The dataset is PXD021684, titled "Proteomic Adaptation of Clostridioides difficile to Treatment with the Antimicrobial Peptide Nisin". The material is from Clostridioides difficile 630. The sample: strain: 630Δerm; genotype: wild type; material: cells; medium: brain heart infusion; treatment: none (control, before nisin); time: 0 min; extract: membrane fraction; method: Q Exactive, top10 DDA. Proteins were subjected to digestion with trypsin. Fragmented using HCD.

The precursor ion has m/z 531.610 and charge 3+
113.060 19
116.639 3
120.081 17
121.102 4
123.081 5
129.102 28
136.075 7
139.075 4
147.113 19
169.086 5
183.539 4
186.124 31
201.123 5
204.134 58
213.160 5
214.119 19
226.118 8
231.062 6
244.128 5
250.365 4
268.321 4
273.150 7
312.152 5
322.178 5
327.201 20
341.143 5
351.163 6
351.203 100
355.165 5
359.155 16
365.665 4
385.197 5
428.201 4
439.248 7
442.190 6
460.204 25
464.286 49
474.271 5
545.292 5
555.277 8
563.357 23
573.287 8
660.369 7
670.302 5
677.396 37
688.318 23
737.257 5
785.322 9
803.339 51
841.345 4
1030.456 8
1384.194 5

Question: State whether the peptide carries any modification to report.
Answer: No reportable modification.

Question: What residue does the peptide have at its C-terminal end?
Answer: Lysine (K)

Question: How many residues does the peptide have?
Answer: The peptide is 14 residues long.

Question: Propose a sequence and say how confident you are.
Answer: {"DKDTIDDLNVIFGK": 0.99}

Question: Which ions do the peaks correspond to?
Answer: 351.20 = y3, 204.13 = y2, 803.34 = b7, 464.29 = y4, 677.40 = y6, 186.12 = y2-H2O, 129.10 = y1-H2O, 460.20 = b4, 563.36 = y5, 688.32 = b6, 327.20 = int(LNV), 147.11 = y1, 214.12 = int(NV), 120.08 = F immonium, 359.16 = b3, 785.32 = b7-H2O, 1030.46 = b9, 226.12 = b2-H2O, 573.29 = b5, 555.28 = b5-H2O, 660.37 = y6-NH3, 442.19 = b4-H2O, 231.06 = int(DD), 670.30 = b6-H2O, 244.13 = b2, 213.16 = int(VI), 341.14 = b3-H2O, 474.27 = int(NVIF), 545.29 = a5

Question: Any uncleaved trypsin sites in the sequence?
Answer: 1 left uncut: after K2.

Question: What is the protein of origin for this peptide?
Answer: ABC-type transport system, multidrug-family ATP-binding/permease (CD630_22110, Q186A1), residues 111 to 124.